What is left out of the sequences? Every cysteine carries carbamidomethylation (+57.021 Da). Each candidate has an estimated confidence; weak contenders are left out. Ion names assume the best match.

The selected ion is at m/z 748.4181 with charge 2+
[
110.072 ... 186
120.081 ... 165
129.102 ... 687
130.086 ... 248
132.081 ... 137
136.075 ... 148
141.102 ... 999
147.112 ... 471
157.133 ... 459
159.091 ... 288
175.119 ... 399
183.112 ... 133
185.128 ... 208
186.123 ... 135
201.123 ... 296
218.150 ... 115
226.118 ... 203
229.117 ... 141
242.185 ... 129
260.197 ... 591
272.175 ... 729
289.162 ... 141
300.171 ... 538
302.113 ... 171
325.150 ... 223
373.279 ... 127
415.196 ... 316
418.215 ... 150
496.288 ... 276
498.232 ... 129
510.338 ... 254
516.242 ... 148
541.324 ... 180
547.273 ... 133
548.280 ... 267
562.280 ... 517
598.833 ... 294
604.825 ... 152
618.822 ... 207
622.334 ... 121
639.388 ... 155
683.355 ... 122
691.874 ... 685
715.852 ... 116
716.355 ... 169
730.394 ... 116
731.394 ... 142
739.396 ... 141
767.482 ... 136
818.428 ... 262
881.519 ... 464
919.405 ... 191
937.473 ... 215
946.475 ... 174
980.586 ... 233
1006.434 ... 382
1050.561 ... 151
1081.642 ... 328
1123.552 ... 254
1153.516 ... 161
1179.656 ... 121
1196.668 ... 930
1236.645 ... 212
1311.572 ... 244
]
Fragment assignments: 1196.668 -> y10, 272.175 -> a2, 129.102 -> y1-H2O, 691.874 -> y11^2+, 260.197 -> y2, 300.171 -> b2, 562.280 -> b9^2+, 147.112 -> y1, 881.519 -> y7, 1081.642 -> y9, 415.196 -> b3, 201.123 -> int. TV, 598.833 -> y10^2+, 159.091 -> W immonium, 1123.552 -> b9, 510.338 -> y4, 130.086 -> y1-NH3, 980.586 -> y8, 1236.645 -> b10, 618.822 -> b10^2+, 110.072 -> H immonium, 541.324 -> y9^2+, 302.113 -> int. WD, 639.388 -> y5, 516.242 -> b4, 767.482 -> y6, 183.112 -> int. TV-H2O, 498.232 -> b4-H2O, 242.185 -> y2-H2O, 373.279 -> y3, 683.355 -> y11-NH3^2+
Candidate: IWDTVNKEHILK
Match confidence: 99%
Modified residues: none; Precursor error: +1.5 ppm; Explained intensity: 59%; Precursor neutral mass: 1494.822 Da

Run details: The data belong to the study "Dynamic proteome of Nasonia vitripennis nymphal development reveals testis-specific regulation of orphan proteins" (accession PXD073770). Organism of origin: Nasonia vitripennis. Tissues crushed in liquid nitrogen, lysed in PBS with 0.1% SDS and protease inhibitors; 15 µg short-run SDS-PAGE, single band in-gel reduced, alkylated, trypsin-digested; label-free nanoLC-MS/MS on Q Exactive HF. Enzymatic digestion was performed using trypsin. Instrument: Q Exactive HF.